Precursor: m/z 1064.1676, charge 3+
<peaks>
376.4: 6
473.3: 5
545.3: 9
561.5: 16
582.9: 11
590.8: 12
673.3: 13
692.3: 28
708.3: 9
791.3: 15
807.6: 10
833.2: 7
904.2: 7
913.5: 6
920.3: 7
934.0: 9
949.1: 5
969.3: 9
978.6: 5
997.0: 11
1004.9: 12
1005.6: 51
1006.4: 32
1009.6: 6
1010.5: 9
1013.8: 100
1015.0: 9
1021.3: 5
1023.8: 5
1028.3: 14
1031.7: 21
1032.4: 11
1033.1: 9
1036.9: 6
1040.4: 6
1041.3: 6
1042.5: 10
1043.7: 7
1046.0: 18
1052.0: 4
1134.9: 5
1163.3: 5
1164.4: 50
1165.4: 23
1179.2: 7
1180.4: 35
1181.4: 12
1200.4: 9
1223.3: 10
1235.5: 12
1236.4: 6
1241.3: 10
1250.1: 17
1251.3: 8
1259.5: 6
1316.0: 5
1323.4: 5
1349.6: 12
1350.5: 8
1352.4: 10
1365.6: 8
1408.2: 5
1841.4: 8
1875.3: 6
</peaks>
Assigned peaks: 545.3 (b3) | 582.9 (y8²⁺) | 673.3 (b4) | 692.3 (y4) | 791.3 (y5) | 807.6 (b11²⁺) | 833.2 (b5) | 920.3 (y14²⁺) | 969.3 (b14-H2O²⁺) | 1004.9 (b15-H2O²⁺) | 1013.8 (b15²⁺) | 1134.9 (b17-H2O²⁺) | 1164.4 (y8) | 1165.4 (y8 13C) | 1200.4 (b18²⁺) | 1223.3 (b8) | 1235.5 (y9) | 1236.4 (y9 13C) | 1250.1 (b19²⁺) | 1259.5 (y19²⁺) | 1323.4 (y20²⁺) | 1349.6 (y10) | 1350.5 (y10 13C) | 1352.4 (b9) | 1408.2 (b22²⁺)
Proposed sequence: [+229.1629]-DSLQC[+57.0215]TC[+57.0215]EEM[+15.9949]NDINAPYLVMGQK[+229.1629] (99%)
Mods: a TMT 6/10/11-plex tag on the N-terminus, carbamidomethylation on C5, carbamidomethylation on C7, oxidation on M10 and a TMT 6/10/11-plex tag on K23
Elemental formula: C127[13C]8H218N32[15N]2O46S4
Theoretical neutral mass: 3189.4856 Da
Precursor mass error: -1.5 ppm
Intensity explained: 48%
Bond coverage: 12 of 22
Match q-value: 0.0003
Precursor neutral mass: 3189.481 Da

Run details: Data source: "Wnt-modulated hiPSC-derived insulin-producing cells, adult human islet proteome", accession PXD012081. In terms of species, the sample is from Homo sapiens. Experimental condition: run type: fraction series; material: hiPSC-derived pancreatic endocrine cells and adult pancreatic islets (mixed in TMT pool); extract: basic pH reversed-phase peptide fraction. Protease used: trypsin. Fragmentation was carried out by CID, with Orbitrap Fusion as the instrument. Fragment m/z values are accurate only to about 0.5.